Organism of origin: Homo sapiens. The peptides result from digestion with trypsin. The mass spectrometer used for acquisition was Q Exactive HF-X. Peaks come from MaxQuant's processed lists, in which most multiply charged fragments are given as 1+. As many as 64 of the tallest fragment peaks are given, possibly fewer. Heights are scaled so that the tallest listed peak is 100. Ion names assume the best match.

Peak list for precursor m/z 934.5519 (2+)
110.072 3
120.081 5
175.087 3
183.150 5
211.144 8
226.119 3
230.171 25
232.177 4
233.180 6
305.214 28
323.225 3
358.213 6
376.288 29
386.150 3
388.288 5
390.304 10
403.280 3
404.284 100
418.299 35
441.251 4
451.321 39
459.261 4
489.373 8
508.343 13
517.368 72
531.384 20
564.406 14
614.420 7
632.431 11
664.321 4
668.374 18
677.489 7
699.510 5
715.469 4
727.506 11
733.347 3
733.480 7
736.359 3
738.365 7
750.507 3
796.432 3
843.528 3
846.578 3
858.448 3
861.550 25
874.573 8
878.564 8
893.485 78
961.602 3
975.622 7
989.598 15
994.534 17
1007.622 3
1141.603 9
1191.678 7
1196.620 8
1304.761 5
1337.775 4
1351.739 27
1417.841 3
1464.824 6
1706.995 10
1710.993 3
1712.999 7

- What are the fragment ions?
    451.32 y1+
  508.34 y2+
  668.37 y3+
  796.43 y4+
  893.49 y5+
  994.53 y6+
  1141.60 y7+
  1351.74 y9+
  1464.82 y10+
  404.28 b1+
  517.37 b2+
  614.42 b3+
  727.51 b4+
  874.57 b5+
  975.62 b6+
  376.29 a1+
  489.37 a2+
  699.51 a4+
  846.58 a5+
  183.15 int(IP-CO)
  211.14 int(IP)
  226.12 int(PQ)
  358.21 int(PLF)
  386.15 int(PQC[+57.0215])
  459.26 int(PLFT)
  120.08 immonium F
  305.21 intact tag

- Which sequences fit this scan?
  [+304.2071]-VIPLFTPQC[+57.0215]GK[+304.2071], very high

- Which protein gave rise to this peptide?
  All-trans-retinol dehydrogenase [NAD(+)] ADH1B (ADH1B, P00325), residues 90 to 100; the same sequence is also encoded elsewhere (other genes: 1).

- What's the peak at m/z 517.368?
  m/z 517.368 is assigned as b2+, that is, the first 2 residues (VI), charge 1+.

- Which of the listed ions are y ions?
  y1, y2, y3, y4, y5, y6, y7, y9 and y10.